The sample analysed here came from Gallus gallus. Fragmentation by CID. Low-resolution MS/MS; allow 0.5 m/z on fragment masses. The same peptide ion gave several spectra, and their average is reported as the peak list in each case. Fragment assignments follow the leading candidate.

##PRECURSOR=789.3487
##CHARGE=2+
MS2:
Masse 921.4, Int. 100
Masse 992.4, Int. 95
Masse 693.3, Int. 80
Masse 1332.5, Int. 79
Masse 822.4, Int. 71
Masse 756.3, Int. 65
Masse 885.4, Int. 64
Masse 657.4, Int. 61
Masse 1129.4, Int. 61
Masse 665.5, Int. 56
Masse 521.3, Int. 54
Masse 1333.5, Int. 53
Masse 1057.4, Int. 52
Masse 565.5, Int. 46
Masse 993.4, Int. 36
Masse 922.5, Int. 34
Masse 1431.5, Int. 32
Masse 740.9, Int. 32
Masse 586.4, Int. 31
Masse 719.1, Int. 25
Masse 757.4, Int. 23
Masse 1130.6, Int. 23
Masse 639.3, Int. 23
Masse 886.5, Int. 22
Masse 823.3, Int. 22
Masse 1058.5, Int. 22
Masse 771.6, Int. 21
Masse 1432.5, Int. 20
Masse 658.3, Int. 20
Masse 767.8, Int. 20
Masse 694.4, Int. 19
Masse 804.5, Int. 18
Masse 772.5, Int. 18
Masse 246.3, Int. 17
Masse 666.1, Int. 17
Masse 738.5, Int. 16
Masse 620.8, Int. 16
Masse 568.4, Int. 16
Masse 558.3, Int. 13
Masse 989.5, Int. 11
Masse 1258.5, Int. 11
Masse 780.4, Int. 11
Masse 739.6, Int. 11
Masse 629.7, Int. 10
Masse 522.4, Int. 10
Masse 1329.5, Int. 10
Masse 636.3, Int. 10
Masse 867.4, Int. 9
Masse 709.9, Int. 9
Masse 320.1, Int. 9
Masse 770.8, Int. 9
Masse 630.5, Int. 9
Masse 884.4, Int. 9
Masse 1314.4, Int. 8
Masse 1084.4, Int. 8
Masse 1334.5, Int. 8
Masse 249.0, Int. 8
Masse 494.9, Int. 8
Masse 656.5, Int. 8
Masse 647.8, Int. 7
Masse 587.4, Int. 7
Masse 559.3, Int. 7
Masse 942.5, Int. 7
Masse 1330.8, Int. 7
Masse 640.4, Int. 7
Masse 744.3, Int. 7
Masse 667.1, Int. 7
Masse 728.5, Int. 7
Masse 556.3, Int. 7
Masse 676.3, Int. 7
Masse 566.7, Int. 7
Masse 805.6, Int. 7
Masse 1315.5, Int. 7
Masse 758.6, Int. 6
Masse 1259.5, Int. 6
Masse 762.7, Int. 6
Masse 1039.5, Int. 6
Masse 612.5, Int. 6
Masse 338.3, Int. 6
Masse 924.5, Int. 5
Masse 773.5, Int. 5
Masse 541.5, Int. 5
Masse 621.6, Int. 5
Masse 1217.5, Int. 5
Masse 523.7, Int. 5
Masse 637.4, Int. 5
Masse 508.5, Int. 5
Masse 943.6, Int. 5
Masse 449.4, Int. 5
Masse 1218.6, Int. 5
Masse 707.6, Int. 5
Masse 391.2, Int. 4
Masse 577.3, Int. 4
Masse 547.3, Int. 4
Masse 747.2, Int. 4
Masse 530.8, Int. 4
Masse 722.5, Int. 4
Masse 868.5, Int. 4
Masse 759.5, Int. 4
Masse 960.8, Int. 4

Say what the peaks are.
{"y2": 246.3, "y4": 521.3, "y5": 636.3, "y6": 693.3, "y7": 822.4, "y8": 921.4, "y9": 992.4, "y10": 1129.4, "y10^2": 565.5, "y11": 1258.5, "y11^2": 629.7, "y12": 1329.5, "y12^2": 665.5, "b2": 249.0, "b3": 320.1, "b5": 586.4, "b6": 657.4, "b7": 756.3, "b8": 885.4, "b9": 942.5, "b10": 1057.4, "b11": 1217.5, "b12": 1332.5, "b13": 1431.5, "y6-NH3": 676.3, "b5-H2O": 568.4, "b6-H2O": 639.3, "b8-H2O": 867.4, "b9-H2O": 924.5, "b10-H2O": 1039.5, "b12-H2O": 1314.4, "a5": 558.3, "precursor-H2O^2": 780.4, "y4+i": 522.4, "b5+i": 587.4, "y5+i": 637.4, "b6-H2O+i": 640.4, "b6+i": 658.3, "y6+i": 694.4, "b7+i": 757.4, "y7+i": 823.3, "b8-H2O+i": 868.5, "b8+i": 886.5, "y8+i": 922.5, "b9+i": 943.6, "y9+i": 993.4, "b10+i": 1058.5, "y10+i": 1130.6, "b11+i": 1218.6, "y11+i": 1259.5, "b12-H2O+i": 1315.5, "b12+i": 1333.5, "b13+i": 1432.5}

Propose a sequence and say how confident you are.
#1 TFAEHAVEGDC[+57.0215]DVK, confident, 99%

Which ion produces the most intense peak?
The ion y8 accounts for m/z 921.4: the last 8 residues (VEGDCDVK), charge 1+.

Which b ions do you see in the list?
b2, b3, b5, b6, b7, b8, b9, b10, b11, b12 and b13.

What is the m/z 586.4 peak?
m/z 586.4 is assigned as b5, that is, the first 5 residues (TFAEH), charge 1+.